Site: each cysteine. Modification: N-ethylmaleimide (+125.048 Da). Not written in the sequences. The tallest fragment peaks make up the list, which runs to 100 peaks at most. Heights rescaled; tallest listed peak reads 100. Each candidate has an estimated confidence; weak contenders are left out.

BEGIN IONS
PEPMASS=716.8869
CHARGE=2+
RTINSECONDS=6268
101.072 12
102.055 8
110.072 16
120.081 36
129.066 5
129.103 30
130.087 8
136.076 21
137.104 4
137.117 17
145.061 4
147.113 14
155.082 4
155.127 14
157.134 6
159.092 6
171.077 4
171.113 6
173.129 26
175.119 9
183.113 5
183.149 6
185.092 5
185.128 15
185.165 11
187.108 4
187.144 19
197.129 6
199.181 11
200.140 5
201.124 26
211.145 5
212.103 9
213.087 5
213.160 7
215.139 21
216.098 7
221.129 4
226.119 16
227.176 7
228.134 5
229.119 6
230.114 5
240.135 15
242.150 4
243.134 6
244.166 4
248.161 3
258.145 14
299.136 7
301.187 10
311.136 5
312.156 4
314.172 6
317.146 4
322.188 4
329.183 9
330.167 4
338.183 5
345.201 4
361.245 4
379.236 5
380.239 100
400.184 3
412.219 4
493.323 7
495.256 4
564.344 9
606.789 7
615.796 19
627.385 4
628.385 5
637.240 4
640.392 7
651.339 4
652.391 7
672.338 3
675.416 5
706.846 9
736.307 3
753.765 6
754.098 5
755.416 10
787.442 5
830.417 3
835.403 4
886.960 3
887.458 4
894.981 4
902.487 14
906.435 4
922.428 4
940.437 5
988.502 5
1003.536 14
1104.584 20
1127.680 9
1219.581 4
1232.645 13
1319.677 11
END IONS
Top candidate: ISGATTFDFIPQK(+8) [very strong]
Modifications: a heavy SILAC label on K13 | Elemental formula: C60[13C]6H101N13[15N]2O20 | Calculated monoisotopic mass: 1431.7489 Da | Precursor error: +7.2 ppm | Matched intensity: 45% | Protein match: Calcium/calmodulin-dependent protein kinase type II alpha chain (CaMKII, Q00168) | Position in protein: 518-530 | Organism: Drosophila melanogaster | Neutral mass: 1431.759 Da | Order taken from the database: P11-Q12
Peak labels: 101.072 -> Imm-Q, 120.081 -> Imm-F, 137.117 -> y1-18, 155.127 -> y1, 173.129 -> a2, 183.113 -> b2-18, 201.124 -> b2, 212.103 -> GAT-18 internal, 216.098 -> SGA internal, 230.114 -> GAT internal, 240.135 -> b3-18, 258.145 -> b3, 301.187 -> a4, 317.146 -> SGAT internal, 329.183 -> b4, 380.239 -> y3, 412.219 -> b5-18, 493.323 -> y4, 640.392 -> y5, 651.339 -> y12-18^2, 755.416 -> y6, 902.487 -> y7, 922.428 -> b9-18, 940.437 -> b9, 1003.536 -> y8, 1104.584 -> y9, 1232.645 -> y11, 1319.677 -> y12

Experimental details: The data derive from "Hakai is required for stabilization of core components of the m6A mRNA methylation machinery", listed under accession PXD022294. The sample originates from Drosophila melanogaster. Digestion protease: trypsin. How were the spectra acquired? On Q Exactive Plus, using HCD.